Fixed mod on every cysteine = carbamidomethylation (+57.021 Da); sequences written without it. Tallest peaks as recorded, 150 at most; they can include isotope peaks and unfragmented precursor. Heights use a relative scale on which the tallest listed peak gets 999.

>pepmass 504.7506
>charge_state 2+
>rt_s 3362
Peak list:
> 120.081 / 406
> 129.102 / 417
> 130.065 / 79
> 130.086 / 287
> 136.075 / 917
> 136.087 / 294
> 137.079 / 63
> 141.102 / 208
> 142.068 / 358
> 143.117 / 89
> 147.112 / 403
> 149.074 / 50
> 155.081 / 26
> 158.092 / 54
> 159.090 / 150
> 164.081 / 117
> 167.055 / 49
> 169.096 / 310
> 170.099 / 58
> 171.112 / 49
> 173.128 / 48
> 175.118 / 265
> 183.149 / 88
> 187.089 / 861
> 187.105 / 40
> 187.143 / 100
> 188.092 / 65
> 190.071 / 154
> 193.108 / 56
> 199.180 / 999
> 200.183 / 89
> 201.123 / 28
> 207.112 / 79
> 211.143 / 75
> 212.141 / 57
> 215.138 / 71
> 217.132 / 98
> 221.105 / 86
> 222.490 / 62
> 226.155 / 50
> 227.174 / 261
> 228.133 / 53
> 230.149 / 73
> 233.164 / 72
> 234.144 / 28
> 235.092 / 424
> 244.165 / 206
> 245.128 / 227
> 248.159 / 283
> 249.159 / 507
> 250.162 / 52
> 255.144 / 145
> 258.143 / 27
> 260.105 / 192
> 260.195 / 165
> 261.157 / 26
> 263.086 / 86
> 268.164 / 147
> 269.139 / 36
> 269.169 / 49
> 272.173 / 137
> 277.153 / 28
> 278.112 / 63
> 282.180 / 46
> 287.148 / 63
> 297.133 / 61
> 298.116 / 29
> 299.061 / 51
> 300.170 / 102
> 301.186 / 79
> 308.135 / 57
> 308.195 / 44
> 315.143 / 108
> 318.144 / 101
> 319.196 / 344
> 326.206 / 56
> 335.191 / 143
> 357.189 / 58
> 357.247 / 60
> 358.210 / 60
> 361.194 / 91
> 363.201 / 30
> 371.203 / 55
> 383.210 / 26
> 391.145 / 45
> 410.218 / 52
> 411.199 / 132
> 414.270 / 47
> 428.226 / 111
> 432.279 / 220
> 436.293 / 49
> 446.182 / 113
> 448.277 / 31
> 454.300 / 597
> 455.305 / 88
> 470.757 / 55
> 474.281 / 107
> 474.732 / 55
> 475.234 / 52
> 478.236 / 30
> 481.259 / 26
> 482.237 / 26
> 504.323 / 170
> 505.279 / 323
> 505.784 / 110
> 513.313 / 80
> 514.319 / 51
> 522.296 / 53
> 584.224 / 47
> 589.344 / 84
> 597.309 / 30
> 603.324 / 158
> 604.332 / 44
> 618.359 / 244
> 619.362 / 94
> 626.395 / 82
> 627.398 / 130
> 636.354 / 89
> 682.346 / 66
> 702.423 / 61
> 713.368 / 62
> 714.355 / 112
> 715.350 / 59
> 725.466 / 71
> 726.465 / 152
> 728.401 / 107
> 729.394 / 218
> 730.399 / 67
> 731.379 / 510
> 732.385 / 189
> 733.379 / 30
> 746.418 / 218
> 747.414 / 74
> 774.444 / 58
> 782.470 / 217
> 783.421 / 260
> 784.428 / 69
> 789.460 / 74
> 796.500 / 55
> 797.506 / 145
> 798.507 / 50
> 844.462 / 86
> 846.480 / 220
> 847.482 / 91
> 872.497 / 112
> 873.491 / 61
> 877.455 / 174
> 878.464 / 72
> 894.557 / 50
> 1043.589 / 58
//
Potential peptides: {"MMQWLATK": "99%"}
Molecular formula: C45H73N11O11S2
Monoisotopic mass: 1007.4932 Da
Intensity explained: 20%
Bonds covered: 7 of 7
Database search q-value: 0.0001
Protein: Abasic site processing protein HMCES (Hmces, Q8R1M0)
Position in protein: 286-293
Observed mass: 1007.487 Da
Marked peaks:
129.102: y1-H2O
130.086: y1-NH3
147.112: y1
159.090: immonium W
230.149: y2-H2O
235.092: a2
248.159: y2
263.086: b2
301.186: y3-H2O
319.196: y3
391.145: b3
414.270: y4-H2O
432.279: y4
618.359: y5
619.362: y5 iso1
728.401: y6-H2O
729.394: y6-NH3
730.399: y6-NH3 iso1
746.418: y6
877.455: y7
878.464: y7 iso1

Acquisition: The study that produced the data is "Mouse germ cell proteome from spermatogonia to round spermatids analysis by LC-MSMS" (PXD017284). Sample organism: Mus musculus. Conditions of this sample: material: male germ cells; fraction: fraction 5. The proteins were cleaved with trypsin. Acquisition: HCD on Q Exactive HF.